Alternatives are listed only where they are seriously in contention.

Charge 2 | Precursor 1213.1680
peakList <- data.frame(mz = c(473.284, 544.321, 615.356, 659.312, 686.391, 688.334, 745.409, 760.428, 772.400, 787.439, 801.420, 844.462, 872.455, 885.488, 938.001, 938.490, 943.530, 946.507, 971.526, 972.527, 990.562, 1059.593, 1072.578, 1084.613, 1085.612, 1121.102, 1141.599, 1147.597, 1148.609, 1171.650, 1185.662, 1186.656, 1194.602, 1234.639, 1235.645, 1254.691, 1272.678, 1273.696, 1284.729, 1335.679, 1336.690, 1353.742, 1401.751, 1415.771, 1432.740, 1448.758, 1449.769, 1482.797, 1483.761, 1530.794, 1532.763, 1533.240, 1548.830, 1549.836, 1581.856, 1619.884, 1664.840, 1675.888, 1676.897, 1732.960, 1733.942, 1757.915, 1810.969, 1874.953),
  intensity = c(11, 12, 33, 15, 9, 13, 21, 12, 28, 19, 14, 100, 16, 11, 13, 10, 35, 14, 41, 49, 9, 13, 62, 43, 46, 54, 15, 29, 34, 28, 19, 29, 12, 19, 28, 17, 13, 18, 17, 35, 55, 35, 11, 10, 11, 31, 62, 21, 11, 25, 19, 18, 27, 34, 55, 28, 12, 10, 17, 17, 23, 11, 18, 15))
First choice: IAPLVSSGGLDMLVEVGTAAAAINR, 0.90
PTMs: none | Formula: C105H181N29O34S | Matched intensity: 39% | Precursor neutral mass: 2424.321 Da | Order not shown by the fragments: I1-A2, P3-S7, G8-L10, A22-R25
Assignments: [(473.284, "y(4)+"), (544.321, "y(5)+ +A"), (615.356, "y(6)+ +A"), (686.391, "y(7)+ +A"), (787.439, "y(8)+ +T"), (844.462, "y(9)+ +G"), (943.530, "y(10)+ +V"), (1072.578, "y(11)+ +E"), (1171.650, "y(12)+ +V"), (1284.729, "y(13)+ +L"), (1415.771, "y(14)+ +M"), (1530.794, "y(15)+ +D"), (1757.915, "y(18)+ +GGL"), (1121.102, "y(23)++"), (1141.599, "b(12)+"), (1254.691, "b(13)+ +L"), (1353.742, "b(14)+ +V"), (1482.797, "b(15)+ +E"), (1581.856, "b(16)+ +V"), (1810.969, "b(19)+ +GTA"), (1147.597, "y(24)-H2O++")]

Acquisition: Digest: trypsin. The instrument was LTQ Orbitrap Velos, and the fragmentation method was CID.